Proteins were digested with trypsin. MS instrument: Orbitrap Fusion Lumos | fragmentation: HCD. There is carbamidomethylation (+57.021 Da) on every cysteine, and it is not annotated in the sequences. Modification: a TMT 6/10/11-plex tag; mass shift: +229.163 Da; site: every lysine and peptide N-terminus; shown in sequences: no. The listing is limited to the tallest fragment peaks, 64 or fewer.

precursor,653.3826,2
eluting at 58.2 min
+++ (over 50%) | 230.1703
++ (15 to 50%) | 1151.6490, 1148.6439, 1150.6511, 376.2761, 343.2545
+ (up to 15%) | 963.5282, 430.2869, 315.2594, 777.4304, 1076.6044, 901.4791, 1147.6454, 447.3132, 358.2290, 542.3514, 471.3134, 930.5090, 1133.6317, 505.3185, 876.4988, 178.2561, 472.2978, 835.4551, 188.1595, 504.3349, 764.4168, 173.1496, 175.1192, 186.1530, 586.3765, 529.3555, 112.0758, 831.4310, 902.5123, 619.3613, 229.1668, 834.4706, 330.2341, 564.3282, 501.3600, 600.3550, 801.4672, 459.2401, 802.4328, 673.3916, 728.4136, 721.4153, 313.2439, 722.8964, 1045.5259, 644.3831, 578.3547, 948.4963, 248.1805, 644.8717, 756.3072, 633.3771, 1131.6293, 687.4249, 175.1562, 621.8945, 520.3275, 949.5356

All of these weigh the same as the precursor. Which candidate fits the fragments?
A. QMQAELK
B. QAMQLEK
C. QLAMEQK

C - QLAMEQK. How many b and y ions does each candidate match? 3 for A, 5 for B and 10 for C.

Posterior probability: 98%
Peak identities: 376.28 = y1, 504.33 = y2, 633.38 = y3, 764.42 = y4, 835.46 = y5, 358.23 = b1, 471.31 = b2, 542.35 = b3, 673.39 = b4, 802.43 = b5, 330.23 = a1, 644.38 = precursor-H2O++, 644.87 = precursor-NH3++, 230.17 = tag ion
Likely also present: LEQQMAK (2+), giving 447.31 = y2, 472.30 = b2, 578.35 = y3, 600.36 = b3, 728.41 = b4, 834.47 = y5